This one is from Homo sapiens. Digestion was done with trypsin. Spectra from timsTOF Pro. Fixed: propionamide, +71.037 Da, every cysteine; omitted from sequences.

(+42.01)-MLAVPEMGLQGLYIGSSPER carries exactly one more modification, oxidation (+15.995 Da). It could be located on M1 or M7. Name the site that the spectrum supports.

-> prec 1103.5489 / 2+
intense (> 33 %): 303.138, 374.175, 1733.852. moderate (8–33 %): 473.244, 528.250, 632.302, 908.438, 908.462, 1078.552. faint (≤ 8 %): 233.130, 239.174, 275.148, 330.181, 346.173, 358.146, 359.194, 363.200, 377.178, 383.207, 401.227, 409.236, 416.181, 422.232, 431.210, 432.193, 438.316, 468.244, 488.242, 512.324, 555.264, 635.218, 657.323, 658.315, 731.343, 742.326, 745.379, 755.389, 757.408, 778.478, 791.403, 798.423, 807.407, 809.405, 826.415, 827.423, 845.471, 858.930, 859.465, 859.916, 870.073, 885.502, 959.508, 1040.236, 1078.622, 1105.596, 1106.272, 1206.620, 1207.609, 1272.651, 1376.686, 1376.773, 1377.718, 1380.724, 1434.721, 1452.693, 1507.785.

M1 is the modified position, so the peptide reads (+42.01)-M(+15.99)LAVPEMGLQGLYIGSSPER. Fits M1, not M7: b2 at 303.138, b3 at 374.175 and y16 at 1733.852.

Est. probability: 99%
Peak annotations:
- y4, 488.242
- y6, 632.302
- y7, 745.379
- y8, 908.438
- y10, 1078.552
- y11, 1206.620
- y14, 1507.785
- y16, 1733.852
- b2, 303.138
- b3, 374.175
- b4, 473.244
- y3-H2O, 383.207
- y16-NH3++, 858.930
- y17-NH3++, 908.462
- a2, 275.148
- a3, 346.173
- int PEM, 358.146
- int PEMGL, 528.250